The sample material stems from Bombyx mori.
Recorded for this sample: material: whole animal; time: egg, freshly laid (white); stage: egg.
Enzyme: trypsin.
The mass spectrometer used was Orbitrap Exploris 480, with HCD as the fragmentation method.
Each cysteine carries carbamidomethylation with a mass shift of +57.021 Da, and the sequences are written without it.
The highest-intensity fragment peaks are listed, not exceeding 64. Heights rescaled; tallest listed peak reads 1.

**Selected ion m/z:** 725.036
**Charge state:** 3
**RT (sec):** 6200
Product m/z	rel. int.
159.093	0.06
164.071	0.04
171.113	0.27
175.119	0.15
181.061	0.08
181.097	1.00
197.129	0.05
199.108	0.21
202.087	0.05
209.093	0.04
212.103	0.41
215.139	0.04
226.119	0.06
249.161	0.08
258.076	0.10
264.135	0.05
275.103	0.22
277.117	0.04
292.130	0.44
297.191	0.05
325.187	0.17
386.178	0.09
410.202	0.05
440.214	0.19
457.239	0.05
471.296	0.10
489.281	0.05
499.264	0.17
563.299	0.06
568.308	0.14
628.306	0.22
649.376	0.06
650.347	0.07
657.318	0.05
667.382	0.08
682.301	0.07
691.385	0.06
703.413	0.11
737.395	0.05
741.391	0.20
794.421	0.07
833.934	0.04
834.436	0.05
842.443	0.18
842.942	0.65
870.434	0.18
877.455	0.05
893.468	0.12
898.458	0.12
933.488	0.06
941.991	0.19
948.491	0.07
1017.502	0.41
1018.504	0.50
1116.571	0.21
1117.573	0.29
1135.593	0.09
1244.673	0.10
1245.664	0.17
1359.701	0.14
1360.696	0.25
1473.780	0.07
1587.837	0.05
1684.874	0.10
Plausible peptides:
- YQPTPNIDKVFEIEID(-h2o)GGR (85%)
- other (15%)
Modified residues: dehydration on D16
Molecular formula: C98H149N25O31
Monoisotopic mass: 2172.0851 Da
Backbone bonds with an ion: 12 of 18
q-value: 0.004
Labelled peaks:
ion	m/z
y9 M+1	1018.504
b2	292.130
y9	1017.502
y10 M+1	1117.573
y6	628.306
b2-NH3	275.103
y10	1116.571
y7	741.391
internal PNID	440.214
y15++	842.443
y8	870.434
y5	499.264
internal PNI	325.187
y1	175.119
y12	1359.701
internal PNIDK	568.308
y11	1244.673
y4	386.178
internal PNIDKV	667.382
a2	264.135
y15-NH3++ M+1	834.436
internal PTPN	410.202
y15-NH3++	833.934